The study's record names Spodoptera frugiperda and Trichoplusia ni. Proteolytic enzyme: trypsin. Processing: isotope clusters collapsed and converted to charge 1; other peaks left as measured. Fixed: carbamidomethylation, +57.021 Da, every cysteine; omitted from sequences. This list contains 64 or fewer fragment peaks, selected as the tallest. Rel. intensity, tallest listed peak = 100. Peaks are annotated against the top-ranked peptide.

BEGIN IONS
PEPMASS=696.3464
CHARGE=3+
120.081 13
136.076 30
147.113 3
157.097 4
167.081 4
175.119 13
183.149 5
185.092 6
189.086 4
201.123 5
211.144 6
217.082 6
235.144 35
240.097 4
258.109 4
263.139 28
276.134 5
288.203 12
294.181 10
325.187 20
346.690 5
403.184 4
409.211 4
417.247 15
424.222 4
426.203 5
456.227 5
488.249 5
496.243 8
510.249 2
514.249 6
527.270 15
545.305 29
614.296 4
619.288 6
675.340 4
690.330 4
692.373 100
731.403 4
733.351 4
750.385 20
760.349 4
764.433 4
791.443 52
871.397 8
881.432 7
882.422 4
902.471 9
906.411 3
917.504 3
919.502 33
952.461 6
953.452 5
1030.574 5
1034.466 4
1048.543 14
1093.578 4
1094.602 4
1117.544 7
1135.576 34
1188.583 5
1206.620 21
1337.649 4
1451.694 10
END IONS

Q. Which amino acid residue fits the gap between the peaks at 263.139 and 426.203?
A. That is a gap of 163.064, so it matches tyrosine (Y) (residue mass 163.063).

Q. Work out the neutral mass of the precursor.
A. (m/z − 1.00728) × 3 = 2086.017 Da.

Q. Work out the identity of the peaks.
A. y(1) +R at 175.119 | y(2) +L at 288.203 | y(3) +E at 417.247 | y(4) +Q at 545.305 | y(5) +F at 692.373 | y(5)^2+ at 346.690 | y(6) +V at 791.443 | y(7) +Q at 919.502 | y(8) +E at 1048.543 | y(9) +S at 1135.576 | y(10) +A at 1206.620 | y(11) +M at 1337.649 | y(12) +N at 1451.694 | b(2) +YV at 263.139 | b(3) +Y at 426.203 | b(6) +PLN at 750.385 | b(7) +M at 881.432 | b(8) +A at 952.461 | y(5)-NH3 at 675.340 | y(7)-NH3 at 902.471 | b(6)-NH3 at 733.351 | a(2) at 235.144 | int(PL-CO) at 183.149 | int(SE-CO) at 189.086 | int(PL) at 211.144 | int(SE) at 217.082 | int(EQ-H2O) at 240.097 | int(EQ) at 258.109 | int(FQ) at 276.134 | int(PLN) at 325.187 | int(PLNM) at 456.227 | int(YPLN) at 488.249 | int(PLNMAS) at 614.296 | imm F at 120.081 | imm Y at 136.076

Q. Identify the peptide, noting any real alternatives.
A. YVYPLNMASEQVFQELR, probability 99%